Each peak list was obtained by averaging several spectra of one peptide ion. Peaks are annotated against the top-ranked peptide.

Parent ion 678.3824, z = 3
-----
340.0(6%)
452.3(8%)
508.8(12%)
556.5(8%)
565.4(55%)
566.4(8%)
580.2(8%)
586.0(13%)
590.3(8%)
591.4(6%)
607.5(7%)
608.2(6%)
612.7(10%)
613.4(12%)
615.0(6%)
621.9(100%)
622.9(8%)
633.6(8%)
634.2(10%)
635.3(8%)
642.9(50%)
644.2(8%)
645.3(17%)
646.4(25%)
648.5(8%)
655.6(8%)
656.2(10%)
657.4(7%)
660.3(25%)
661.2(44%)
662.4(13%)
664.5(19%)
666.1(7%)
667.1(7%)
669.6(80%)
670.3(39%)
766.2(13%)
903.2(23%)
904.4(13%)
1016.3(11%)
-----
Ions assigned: 646.4 -> b5 | 903.2 -> b8 +SGI | 1016.3 -> b9 +I | 508.8 -> b9^2+ | 565.4 -> b10^2+ +L | 621.9 -> b11^2+ +I | 660.3 -> y6-H2O | 661.2 -> y6-NH3 | 612.7 -> b11-H2O^2+ | 669.6 -> b12-H2O^2+
Candidate: WVC[+57.0215]ISSGIILILFGMVPK (confidence 90%)

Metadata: The sample was obtained from Escherichia coli. Peptides were fragmented with CID. Fragment masses are of low resolution, good to about 0.5 m/z.